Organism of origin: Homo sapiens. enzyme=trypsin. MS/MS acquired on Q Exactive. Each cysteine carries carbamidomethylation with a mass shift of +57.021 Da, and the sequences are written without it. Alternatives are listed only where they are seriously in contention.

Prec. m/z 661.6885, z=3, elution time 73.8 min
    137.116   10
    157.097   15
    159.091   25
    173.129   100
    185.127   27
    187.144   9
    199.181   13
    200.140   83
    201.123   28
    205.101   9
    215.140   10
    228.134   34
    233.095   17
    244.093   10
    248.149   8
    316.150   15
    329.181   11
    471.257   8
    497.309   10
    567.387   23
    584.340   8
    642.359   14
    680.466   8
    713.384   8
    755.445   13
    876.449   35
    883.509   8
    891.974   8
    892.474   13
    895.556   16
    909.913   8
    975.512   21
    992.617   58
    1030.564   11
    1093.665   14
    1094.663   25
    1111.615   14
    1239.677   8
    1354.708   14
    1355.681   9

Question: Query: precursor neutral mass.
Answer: 1982.044 Da, from (m/z − 1.00728) × 3.

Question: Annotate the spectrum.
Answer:
  173.129 a2
  876.449 y7
  201.123 b2
  185.127 y1
  975.512 y8
  316.150 SDL internal
  1354.708 y11
  1111.615 y9
  892.474 y15^2+ isotope
  1239.677 y10
  713.384 y6
  584.340 y5
  891.974 y15^2+
  471.257 y4

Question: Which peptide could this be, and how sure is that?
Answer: TVSDLIDQK[+8.0142]VYELQASR[+10.0083] (almost certain)

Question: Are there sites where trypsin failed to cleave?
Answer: It has none.

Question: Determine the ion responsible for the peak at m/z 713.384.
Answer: m/z 713.384 is identified as y6, representing the last 6 residues (ELQASR), charge 1+.

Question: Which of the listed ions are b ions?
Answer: b2.

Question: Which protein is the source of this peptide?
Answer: Eukaryotic translation initiation factor 3 subunit L (EIF3L, Q9Y262), residues 62 to 78.